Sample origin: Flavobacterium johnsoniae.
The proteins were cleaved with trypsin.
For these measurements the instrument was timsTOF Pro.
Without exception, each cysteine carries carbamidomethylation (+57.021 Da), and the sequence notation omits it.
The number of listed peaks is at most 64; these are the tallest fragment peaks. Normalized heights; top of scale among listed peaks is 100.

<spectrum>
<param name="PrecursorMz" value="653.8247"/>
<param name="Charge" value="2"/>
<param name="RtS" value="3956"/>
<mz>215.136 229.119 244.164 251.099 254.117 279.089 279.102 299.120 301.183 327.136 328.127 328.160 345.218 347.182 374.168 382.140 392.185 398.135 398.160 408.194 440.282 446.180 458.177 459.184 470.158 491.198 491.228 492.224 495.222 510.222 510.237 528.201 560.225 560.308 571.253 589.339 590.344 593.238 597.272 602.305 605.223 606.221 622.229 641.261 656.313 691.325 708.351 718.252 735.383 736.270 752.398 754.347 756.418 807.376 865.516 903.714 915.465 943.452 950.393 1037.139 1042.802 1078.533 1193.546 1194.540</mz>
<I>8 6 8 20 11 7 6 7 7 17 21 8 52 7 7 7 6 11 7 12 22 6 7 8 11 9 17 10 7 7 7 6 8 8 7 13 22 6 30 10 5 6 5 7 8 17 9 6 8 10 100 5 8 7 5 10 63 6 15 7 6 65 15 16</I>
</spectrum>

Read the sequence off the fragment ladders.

The precursor has m/z 653.8247 and charge 2+, which gives a neutral mass of 1305.635 Da.

For the y series, read from the C-terminus and start from water plus a proton (19.018):
y2 244.164: +225.146 = a gap that may be K + P (this step gives no order)
y3 345.218: +101.054 = T
y5 589.339: +244.121 = a gap that may be F + P, or L/I + M (this step gives no order)
y6 752.398: +163.059 = Y
y7 915.465: +163.067 = Y
y8 1078.533: +163.068 = Y
y9 1193.546: +115.013 = D
Whole peptide (MH+) minus the last y ion: 113.10 = L/I

From the N-terminus, the b series, with one proton (1.007) as its origin:
b2 229.119: +228.112 = a gap that may be D + L/I, or E + V, or M + P (this step gives no order)
b3 392.185: +163.066 = Y

These singly charged ions give only part of the sequence: LDYYY<244.121>T<225.146>. Any L could be I.

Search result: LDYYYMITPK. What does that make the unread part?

- MI: calculated 244.125, observed 244.121
- PK: calculated 225.148, observed 225.146
Its calculated mass is 1305.632 Da, and the precursor gives 1305.635.

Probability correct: 99%
What each peak is:
ion	m/z
b2	229.119
y2	244.164
int. YY	327.136
y3	345.218
b3-H2O	374.168
b3	392.185
int. YMI	408.194
y4-H2O	440.282
int. YYM	458.177
y5	589.339
y9++	597.272
int. DYYY	605.223
y6-NH3	735.383
y6	752.398
y7	915.465
y8	1078.533
y9	1193.546
y9 iso1	1194.540